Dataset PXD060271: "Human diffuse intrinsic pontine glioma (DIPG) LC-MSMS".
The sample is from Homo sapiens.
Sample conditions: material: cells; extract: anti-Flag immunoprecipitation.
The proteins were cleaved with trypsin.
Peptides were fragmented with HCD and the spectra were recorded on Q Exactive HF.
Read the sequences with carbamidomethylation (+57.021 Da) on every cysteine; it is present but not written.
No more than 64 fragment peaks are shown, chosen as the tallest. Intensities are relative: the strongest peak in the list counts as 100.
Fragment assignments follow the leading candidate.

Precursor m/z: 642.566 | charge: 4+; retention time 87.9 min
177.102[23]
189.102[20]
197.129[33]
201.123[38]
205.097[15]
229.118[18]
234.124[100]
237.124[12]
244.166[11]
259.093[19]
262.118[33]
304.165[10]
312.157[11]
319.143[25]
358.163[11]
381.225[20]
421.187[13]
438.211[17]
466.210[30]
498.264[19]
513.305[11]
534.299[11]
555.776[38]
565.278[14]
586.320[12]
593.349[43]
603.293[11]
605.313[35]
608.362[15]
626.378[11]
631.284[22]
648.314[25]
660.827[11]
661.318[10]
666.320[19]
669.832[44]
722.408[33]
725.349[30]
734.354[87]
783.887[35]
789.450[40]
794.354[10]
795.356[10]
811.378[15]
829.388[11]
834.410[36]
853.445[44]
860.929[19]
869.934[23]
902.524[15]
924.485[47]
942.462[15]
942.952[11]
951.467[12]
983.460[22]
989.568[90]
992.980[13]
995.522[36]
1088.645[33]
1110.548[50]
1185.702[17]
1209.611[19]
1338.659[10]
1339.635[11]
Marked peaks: none
Peptide candidates: unknown